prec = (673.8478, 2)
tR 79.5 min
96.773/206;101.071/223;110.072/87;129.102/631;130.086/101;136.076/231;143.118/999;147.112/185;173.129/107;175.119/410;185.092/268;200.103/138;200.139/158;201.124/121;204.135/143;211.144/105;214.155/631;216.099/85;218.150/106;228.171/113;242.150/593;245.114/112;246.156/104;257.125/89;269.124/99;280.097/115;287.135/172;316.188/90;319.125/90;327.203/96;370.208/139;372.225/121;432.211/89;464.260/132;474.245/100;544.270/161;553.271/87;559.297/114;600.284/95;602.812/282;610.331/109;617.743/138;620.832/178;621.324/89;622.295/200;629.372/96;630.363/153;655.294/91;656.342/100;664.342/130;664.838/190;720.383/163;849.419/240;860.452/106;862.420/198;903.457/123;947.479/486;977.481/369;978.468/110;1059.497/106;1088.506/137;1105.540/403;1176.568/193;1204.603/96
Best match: [Carbamidomethyl]-LAQQEQQFAAR
Confidence in the match: 75%
Measured neutral mass: 1345.681 Da
Peaks accounted for: Imm-Q (101.071), a1 (143.118), y1 (175.119), int(AQ) (200.103), a2 (214.155), b2 (242.150), y2 (246.156), int(QQ) (257.125), b3 (370.208), y4 (464.260), y9-H2O^2 (544.270), y9^2 (553.271), parent-H2O^2 (664.838), y6 (720.383), y7 (849.419), y8 (977.481), y9-NH3 (1088.506), y9 (1105.540), y10 (1176.568)

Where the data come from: The sample: organism: Synechococcus; treatment: cyanophage infection. The peptides result from digestion with trypsin. The instrument in this experiment was Q Exactive; ions were fragmented by HCD.